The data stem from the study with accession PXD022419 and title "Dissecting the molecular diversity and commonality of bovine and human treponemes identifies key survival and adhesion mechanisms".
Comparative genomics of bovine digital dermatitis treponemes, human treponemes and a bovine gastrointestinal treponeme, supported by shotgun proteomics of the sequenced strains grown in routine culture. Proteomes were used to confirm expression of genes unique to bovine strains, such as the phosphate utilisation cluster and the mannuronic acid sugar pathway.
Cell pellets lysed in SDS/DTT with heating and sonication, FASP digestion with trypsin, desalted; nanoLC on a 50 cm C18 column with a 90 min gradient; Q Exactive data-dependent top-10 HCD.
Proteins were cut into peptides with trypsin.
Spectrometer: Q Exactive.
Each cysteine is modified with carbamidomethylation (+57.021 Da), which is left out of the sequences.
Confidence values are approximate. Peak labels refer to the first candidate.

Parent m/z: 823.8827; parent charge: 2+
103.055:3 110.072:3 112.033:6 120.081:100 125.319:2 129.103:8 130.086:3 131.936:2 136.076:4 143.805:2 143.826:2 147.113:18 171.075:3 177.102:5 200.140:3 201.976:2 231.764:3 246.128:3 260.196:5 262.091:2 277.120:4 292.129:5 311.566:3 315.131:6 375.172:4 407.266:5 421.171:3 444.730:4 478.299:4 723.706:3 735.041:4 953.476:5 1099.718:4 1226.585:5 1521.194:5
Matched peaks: [(147.11, "y1"), (260.20, "y2"), (407.27, "y3"), (478.30, "y4"), (953.48, "y8"), (1226.59, "y10"), (292.13, "b3"), (421.17, "b4"), (129.10, "y1-H2O"), (130.09, "y1-NH3"), (277.12, "internal FE"), (315.13, "internal NEA"), (375.17, "internal CLT"), (120.08, "imm(F)")]
Candidate: SGFECLTMNEAFIK
Confidence: firm
Also possible: nothing close
Modified residues: only the fixed ones
Chemical formula: C72H111N17O23S2
Monoisotopic mass: 1645.7480 Da
Error: +1.7 ppm
Bond coverage: 7 of 13
Precursor neutral mass: 1645.751 Da
Order taken from the database: S1-F3, C5-L6, T7-E10